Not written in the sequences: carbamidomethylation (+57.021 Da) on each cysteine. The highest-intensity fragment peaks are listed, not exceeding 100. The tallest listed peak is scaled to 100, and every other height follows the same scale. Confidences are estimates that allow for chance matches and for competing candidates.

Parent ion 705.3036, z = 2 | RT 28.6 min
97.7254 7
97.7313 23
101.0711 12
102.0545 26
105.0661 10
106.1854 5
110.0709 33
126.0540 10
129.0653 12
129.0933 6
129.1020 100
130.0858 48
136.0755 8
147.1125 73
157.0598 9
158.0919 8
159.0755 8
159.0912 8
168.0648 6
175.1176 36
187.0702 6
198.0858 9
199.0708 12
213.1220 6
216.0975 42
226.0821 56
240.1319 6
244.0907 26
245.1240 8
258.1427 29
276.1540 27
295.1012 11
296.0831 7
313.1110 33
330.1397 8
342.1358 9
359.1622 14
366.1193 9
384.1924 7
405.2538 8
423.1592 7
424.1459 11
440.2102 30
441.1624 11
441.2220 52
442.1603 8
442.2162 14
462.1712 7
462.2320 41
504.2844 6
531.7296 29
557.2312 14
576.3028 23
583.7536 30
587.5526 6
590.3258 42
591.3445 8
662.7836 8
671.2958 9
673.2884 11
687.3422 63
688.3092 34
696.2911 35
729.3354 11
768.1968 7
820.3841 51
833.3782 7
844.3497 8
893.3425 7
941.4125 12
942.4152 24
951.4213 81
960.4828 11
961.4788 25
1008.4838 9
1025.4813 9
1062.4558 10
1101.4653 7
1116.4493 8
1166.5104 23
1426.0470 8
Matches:
1. ENSQMDDKWEK - high, 99%
PTMs: none; Molecular formula: C58H88N16O23S; Calculated mass: 1408.5929 Da; Precursor error: -0.2 ppm; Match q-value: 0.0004; Precursor neutral mass: 1408.593 Da
Identified fragments: Q immonium (101.0711); a1+ (102.0545); y1-H2O+ (129.1020); y1-NH3+ (130.0858); y1+ (147.1125); W immonium (159.0912); a2+ (216.0975); b2-H2O+ (226.0821); b2+ (244.0907); y2-H2O+ (258.1427); y2+ (276.1540); b3-H2O+ (313.1110); internal-NSQ (330.1397); b4-NH3+ (442.1603); y3+ (462.2320); y8-NH3++ (531.7296); y9++ (583.7536); y4+ (590.3258); y5-H2O+ (687.3422); prec-H2O++ (696.2911); y6+ (820.3841); y7+ (951.4213); y8-NH3+ (1062.4558); b9-H2O+ (1116.4493); y9+ (1166.5104)

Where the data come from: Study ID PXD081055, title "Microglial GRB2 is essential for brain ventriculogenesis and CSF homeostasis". In terms of species, the sample is from Mus musculus. Peptides were produced with trypsin as the protease. The instrument was Q Exactive Plus, and the fragmentation method was HCD.